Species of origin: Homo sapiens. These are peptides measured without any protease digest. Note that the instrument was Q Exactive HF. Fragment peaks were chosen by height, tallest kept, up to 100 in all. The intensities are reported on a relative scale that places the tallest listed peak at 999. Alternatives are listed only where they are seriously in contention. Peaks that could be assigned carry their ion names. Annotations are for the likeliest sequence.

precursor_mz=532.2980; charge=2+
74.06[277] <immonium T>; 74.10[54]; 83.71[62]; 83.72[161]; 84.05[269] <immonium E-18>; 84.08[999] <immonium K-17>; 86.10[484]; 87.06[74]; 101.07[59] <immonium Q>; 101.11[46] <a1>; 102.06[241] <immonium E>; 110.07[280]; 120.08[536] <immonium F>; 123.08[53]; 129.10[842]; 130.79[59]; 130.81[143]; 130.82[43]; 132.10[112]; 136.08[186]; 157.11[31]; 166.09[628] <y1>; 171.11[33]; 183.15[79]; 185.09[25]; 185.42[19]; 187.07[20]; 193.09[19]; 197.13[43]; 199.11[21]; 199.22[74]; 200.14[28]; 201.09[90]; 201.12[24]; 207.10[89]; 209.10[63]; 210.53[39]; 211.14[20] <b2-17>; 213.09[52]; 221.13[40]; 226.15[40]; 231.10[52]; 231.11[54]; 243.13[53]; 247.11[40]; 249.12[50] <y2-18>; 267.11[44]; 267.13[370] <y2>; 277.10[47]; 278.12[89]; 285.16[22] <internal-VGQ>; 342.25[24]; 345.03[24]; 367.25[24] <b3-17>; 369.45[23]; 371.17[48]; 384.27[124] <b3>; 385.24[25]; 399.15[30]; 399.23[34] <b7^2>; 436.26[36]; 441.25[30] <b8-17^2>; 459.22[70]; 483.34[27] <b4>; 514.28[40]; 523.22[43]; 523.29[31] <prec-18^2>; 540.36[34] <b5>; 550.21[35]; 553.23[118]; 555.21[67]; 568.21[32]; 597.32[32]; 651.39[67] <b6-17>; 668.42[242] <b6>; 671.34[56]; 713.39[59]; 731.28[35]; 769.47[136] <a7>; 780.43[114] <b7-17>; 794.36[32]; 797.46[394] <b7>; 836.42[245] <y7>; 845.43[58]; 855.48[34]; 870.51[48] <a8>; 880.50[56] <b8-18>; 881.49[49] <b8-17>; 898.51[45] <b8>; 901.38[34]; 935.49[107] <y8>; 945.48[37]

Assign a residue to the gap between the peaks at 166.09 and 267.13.
The gap equals 101.04 and corresponds to threonine (T), which has a residue mass of 101.05.

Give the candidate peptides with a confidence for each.
KVRVGQETF
Assignment confidence: 0.99

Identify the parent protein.
Ubiquinol-cytochrome c reductase complex assembly factor 5 (UQCC5, Q8WVI0), residues 42 to 50.

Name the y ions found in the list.
y1, y2, y7 and y8.

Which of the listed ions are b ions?
b3, b4, b5, b6, b7 and b8.

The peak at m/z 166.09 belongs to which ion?
That peak, m/z 166.09, is y1: the last residue (F), charge 1+.